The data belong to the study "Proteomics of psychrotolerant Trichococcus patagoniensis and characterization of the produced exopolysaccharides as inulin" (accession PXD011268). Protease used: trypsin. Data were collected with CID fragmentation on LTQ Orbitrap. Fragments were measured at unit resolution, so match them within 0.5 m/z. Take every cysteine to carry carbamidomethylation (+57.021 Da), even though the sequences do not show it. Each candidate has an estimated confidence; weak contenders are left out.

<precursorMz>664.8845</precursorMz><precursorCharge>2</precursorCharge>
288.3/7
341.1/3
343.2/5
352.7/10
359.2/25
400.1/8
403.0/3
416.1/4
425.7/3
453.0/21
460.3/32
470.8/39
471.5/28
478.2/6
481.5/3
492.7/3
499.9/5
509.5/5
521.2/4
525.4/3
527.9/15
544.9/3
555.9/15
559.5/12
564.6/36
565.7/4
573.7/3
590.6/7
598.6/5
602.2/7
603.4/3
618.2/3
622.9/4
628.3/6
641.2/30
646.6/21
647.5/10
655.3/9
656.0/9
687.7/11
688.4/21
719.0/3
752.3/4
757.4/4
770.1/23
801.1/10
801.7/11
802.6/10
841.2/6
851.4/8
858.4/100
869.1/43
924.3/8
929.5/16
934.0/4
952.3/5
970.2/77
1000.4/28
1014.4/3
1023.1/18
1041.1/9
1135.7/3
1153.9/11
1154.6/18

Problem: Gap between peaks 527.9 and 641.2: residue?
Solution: The gap is 113.3, which matches leucine or isoleucine (L/I), residue mass 113.1.

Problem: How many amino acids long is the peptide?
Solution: Number of residues: 13.

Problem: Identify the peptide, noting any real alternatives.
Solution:
- SLQAAGLEVTAIR [0.99]

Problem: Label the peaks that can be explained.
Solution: {"y3+ +AIR": 359.2, "y4+ +T": 460.3, "y5+ +V": 559.5, "y6+ +E": 688.4, "y8+ +GL": 858.4, "y9+ +A": 929.5, "y10+ +A": 1000.4, "y11++ +Q": 564.6, "b4+": 400.1, "b6+ +AG": 527.9, "b7+ +L": 641.2, "b8+ +E": 770.1, "b9+ +V": 869.1, "b10+ +T": 970.2, "b12+ +AI": 1154.6, "y3-H2O+": 341.1, "y11-H2O++": 555.9, "b5-H2O+": 453.0, "b8-H2O+": 752.3, "b9-H2O+": 851.4, "b10-H2O+": 952.3, "prec-H2O++": 656.0}

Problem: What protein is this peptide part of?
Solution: Small ribosomal subunit protein uS11 (rpsK, A0A2T5IP70), residues 98 to 110.

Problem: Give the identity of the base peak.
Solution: It is y8+ at m/z 858.4: the last 8 residues (GLEVTAIR), charge 1+.

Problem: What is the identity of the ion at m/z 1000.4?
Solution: That peak, m/z 1000.4, is y10+: the last 10 residues (AAGLEVTAIR), charge 1+.

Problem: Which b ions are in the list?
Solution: b4, b6, b7, b8, b9, b10 and b12.